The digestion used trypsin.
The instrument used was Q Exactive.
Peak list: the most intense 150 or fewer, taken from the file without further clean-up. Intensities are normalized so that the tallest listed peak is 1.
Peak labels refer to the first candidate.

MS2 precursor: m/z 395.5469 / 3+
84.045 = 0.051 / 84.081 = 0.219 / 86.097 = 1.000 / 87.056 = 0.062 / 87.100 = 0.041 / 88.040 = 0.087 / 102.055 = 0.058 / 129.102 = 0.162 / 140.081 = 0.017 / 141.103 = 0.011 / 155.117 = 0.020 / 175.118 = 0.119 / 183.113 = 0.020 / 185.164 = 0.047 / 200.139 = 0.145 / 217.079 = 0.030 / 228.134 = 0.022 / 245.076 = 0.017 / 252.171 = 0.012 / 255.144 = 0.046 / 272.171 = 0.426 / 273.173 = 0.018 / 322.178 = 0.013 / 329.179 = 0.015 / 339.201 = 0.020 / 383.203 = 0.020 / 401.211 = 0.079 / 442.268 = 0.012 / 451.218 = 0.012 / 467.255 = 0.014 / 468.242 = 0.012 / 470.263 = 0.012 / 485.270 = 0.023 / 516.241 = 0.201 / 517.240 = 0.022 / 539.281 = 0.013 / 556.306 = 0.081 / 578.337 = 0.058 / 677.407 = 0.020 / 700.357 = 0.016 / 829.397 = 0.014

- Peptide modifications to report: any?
  No modification to report.

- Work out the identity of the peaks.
  86.097 is imm(L/I), 272.171 is y2, 84.081 is imm(K-NH3), 516.241 is y4, 200.139 is a2, 175.118 is y1, 88.040 is imm(D), 556.306 is b5, 401.211 is y3, 87.056 is a1, 102.055 is imm(E), 84.045 is imm(E-H2O), 255.144 is y2-NH3, 87.100 is imm(L/I) M+1, 217.079 is int(DE-CO), 485.270 is b4, 517.240 is y4 M+1, 228.134 is b2, 339.201 is b3-NH3, 383.203 is y3-H2O, 273.173 is y2 M+1, 245.076 is int(DE), 700.357 is y6, 329.179 is int(KEA), 829.397 is y7, 467.255 is b4-H2O, 539.281 is b5-NH3, 468.242 is b4-NH3

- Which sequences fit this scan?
  NIKEAIDEPR, probability 0.99

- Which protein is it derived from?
  Scol-GGT (A0A646QER6), residues 496 to 505 (other genes whose proteins hold it: 3).